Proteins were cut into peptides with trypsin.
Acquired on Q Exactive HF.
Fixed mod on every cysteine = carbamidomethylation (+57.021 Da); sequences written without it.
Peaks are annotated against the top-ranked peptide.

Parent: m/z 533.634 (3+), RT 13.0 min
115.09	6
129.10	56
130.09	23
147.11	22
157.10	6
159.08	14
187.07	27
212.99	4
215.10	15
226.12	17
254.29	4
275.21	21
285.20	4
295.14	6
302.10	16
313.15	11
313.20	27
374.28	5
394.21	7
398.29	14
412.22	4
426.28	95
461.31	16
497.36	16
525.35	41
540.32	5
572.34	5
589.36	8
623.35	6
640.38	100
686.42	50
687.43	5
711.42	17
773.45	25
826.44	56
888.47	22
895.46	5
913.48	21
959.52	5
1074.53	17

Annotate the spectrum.
129.10 -> y1-H2O | 130.09 -> y1-NH3 | 147.11 -> y1 | 157.10 -> internal-GV | 159.08 -> internal-DA-CO | 187.07 -> internal-DA | 215.10 -> internal-VD | 226.12 -> internal-PQ | 275.21 -> y2 | 285.20 -> a3 | 295.14 -> internal-SPQ-H2O | 302.10 -> internal-DAD | 313.15 -> internal-SPQ | 313.20 -> b3 | 374.28 -> y3 | 398.29 -> a4 | 412.22 -> internal-PQSV | 426.28 -> b4 | 461.31 -> y4 | 497.36 -> a5 | 525.35 -> b5 | 540.32 -> internal-PQSVK | 572.34 -> y5-NH3 | 589.36 -> y5 | 623.35 -> b6-NH3 | 640.38 -> b6 | 686.42 -> y6 | 711.42 -> b7 | 773.45 -> y7 | 826.44 -> b8 | 888.47 -> y8 | 895.46 -> b9-H2O | 913.48 -> b9 | 959.52 -> y9 | 1074.53 -> y10

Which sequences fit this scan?
RGVLVDADSPQSVKK
ID confidence: near certain, 99%
Other contenders: none

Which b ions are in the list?
b3, b4, b5, b6, b7, b8 and b9.